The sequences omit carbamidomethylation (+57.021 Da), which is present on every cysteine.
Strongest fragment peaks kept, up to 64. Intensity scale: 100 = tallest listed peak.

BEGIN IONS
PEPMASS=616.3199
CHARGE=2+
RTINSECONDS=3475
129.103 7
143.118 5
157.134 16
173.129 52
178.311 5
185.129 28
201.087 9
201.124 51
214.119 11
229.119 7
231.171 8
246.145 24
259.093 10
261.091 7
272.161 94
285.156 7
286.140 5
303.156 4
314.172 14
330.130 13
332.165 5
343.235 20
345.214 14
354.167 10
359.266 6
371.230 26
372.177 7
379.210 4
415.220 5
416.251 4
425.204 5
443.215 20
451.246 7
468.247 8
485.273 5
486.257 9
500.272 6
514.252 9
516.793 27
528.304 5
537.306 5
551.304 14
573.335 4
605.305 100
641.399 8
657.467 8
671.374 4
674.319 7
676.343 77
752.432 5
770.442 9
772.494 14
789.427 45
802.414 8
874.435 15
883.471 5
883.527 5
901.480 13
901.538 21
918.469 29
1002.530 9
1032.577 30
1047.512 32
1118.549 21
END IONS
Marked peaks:
y(5)	605.31
y(6)	676.34
y(7)	789.43
y(9)	1047.51
y(8)	918.47
b(2)	185.13
y(10)	1118.55
b(4)	443.22
a(2)	157.13
b(3)	314.17
internal-AEE	330.13
internal-EEL-H2O	354.17
internal-EEL	372.18
b(4)-H2O	425.20
a(4)	415.22
y(5)^2	303.16
y(3)	379.21
Best candidate: IAEELAPERGF
Posterior probability: 0.99
Calculated monoisotopic mass: 1230.6245 Da
Bond coverage: 7 of 10
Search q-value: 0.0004
Observed mass: 1230.625 Da
Order not fixed by the main ion series: P7-E8, R9-F11

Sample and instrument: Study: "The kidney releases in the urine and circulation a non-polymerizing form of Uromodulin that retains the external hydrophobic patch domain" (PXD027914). Organism(s): Homo sapiens. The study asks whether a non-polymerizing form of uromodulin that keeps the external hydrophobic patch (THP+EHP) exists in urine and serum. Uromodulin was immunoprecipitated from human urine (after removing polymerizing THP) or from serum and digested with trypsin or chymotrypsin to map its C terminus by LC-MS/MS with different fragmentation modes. Sample details: method: Orbitrap Fusion Lumos, chymotrypsin digest, EThcD. The peptides come from proteins digested with chymotrypsin. Fragmentation was done with HCD.